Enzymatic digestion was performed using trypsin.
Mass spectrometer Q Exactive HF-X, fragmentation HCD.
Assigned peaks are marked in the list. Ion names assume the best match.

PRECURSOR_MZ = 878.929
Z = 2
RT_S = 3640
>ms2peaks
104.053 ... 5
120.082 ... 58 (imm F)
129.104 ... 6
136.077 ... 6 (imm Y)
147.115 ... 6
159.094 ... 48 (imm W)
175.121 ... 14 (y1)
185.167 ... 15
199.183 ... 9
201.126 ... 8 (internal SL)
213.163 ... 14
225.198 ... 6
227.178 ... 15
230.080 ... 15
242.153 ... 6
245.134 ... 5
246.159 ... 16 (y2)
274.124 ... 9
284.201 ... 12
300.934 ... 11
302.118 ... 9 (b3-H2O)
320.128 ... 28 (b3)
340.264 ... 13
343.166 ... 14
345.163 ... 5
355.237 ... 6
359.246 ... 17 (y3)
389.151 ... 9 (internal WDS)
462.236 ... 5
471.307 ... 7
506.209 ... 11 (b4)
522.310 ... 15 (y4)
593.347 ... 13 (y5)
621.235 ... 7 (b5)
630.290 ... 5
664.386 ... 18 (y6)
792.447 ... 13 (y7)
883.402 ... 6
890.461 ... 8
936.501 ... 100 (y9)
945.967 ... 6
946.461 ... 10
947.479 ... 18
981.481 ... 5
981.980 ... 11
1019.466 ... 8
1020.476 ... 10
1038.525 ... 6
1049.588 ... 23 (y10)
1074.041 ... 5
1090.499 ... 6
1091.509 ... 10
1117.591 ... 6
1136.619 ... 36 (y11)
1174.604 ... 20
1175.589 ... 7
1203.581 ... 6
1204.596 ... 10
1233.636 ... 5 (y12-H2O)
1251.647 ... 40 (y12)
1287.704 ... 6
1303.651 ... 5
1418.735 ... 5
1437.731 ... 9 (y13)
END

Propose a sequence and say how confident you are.
1. DGFWDSLGSQAAYIAR (99%)
Probable second peptide in the scan: IVAAMALAGSENSLVLAHAAYDETGR, charge 3, m/z 877.46; its peaks: b2 213.163, b3 284.201, b4 355.237, y4 462.236, y9 1019.466, y10 1090.499